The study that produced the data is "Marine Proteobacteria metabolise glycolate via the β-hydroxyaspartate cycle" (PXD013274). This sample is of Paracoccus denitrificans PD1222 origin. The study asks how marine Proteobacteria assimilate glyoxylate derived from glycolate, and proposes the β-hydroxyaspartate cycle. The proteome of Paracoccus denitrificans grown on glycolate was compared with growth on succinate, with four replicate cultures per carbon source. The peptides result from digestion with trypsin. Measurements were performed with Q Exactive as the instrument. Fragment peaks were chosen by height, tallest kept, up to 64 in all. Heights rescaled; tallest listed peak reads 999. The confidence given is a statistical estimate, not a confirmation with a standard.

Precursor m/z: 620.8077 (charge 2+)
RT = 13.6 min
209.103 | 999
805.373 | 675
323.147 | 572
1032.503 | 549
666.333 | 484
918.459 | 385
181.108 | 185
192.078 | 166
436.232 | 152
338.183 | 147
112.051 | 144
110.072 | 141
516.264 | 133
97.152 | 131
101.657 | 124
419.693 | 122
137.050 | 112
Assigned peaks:
m/z 338.18: y2
m/z 805.37: y6
m/z 918.46: y7
m/z 1032.50: y8
m/z 209.10: b2
m/z 323.15: b3
m/z 436.23: b4
m/z 181.11: a2
m/z 110.07: immonium H
Ranking:
#1 AHNIHMAQYR, probability 0.90
Modified residues: none; Matched intensity: 73%; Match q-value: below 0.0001; From protein: Beta-lactamase domain protein (Pden_4706, A1BB73); Measured neutral mass: 1239.601 Da